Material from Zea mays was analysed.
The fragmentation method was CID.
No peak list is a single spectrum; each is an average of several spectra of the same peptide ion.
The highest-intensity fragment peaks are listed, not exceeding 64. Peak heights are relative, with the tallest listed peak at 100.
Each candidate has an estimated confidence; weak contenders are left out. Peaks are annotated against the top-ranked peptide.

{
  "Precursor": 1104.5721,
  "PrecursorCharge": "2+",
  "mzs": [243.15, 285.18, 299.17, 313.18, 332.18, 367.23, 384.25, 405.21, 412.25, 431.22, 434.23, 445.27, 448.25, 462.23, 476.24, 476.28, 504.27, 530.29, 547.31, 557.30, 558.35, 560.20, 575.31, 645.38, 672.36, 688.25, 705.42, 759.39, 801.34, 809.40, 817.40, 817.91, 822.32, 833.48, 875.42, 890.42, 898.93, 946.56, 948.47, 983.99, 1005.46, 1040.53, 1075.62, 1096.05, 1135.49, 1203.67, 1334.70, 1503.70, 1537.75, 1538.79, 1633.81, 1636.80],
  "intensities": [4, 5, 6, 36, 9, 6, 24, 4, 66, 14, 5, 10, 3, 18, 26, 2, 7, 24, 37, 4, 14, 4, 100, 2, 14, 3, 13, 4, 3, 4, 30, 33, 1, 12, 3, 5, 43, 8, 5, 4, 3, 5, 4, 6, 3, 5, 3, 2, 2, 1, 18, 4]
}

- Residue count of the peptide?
  20 residues in total.

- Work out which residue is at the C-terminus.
  K, that is, lysine.

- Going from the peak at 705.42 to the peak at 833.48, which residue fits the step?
  A residue mass of 128.06, that of glutamine (Q), matches the observed gap of 128.06.

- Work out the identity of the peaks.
  y3 (332.18), y4 (445.27), y5 (558.35), y6 (705.42), y7 (833.48), y8 (946.56), y10 (1203.67), y11 (1334.70), y14 (1633.81), y14 2+ (817.40), y15 2+ (898.93), y16 2+ (948.47), y17 2+ (983.99), y18 2+ (1040.53), b4 (313.18), b5 (412.25), b6 (575.31), b7 (672.36), b8 (759.39), b10 (1005.46), b14 (1503.70), y15-NH3 2+ (890.42), b6-H2O (557.30), a4 (285.18), a5 (384.25), a6 (547.31), precursor-NH3 2+ (1096.05), int(LNA) (299.17), int(AVYP) (431.22), int(PSDME) (560.20), int(PSDMEQ) (688.25), y14 2+ 13C (817.91)

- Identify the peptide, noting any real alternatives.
  GALAVYPSDMEQLQFLLNAK - 0.99

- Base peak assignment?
  The m/z 575.31 peak is b6, meaning the first 6 residues (GALAVY), charge 1+.